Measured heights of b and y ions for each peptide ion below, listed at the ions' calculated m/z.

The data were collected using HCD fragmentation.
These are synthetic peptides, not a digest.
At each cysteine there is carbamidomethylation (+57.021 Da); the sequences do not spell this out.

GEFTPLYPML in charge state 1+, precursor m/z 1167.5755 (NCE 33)
187.07	13	b2
263.14	22	y2
334.14	22	b3
360.20	100	y3
435.19	24	b4
523.26	53	y4
645.32	11	b6
733.40	13	y6
808.39	12	b7

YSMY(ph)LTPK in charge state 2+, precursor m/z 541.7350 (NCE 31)
147.11	11	y1
244.17	66	y2
251.10	29	b2
345.21	20	y3
416.69	14	y6²⁺
458.30	10	y4
460.20	14	y7²⁺
625.17	6	b4
701.33	39	y5
738.26	1	b5
832.37	75	y6
919.40	100	y7

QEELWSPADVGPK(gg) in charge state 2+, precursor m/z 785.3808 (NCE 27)
258.11	15	b2
261.16	6	y1
358.21	67	y2
387.15	25	b3
415.23	100	y3
500.24	18	b4
514.30	19	y4
629.33	10	y5
686.31	11	b5
700.36	3	y6
773.35	11	b6
797.42	72	y7
884.45	68	y8
1056.46	2	b9
1070.53	34	y9
1155.53	5	b10
1183.61	8	y10
1212.55	3	b11
1312.65	7	y11

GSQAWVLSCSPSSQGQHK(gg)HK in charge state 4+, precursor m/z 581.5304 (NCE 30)
145.06	4	b2
147.11	5	y1
273.12	6	b3
284.17	5	y2
344.16	11	b4
416.55	15	y10³⁺
445.56	2	y11³⁺
488.76	1	y7²⁺
498.90	3	y12³⁺
526.31	3	y3
527.91	2	y13³⁺
530.24	10	b5
532.27	8	y8²⁺
565.61	2	y14³⁺
575.79	13	y9²⁺
624.32	100	y10²⁺
629.30	18	b6
663.37	4	y4
667.83	54	y11²⁺
742.39	5	b7
747.85	30	y12²⁺
791.36	62	y13²⁺
829.42	2	b8
847.91	22	y14²⁺
897.44	7	y15²⁺
976.51	1	y7
1063.54	2	y8
1150.57	2	y9
1247.62	3	y10
1334.66	1	y11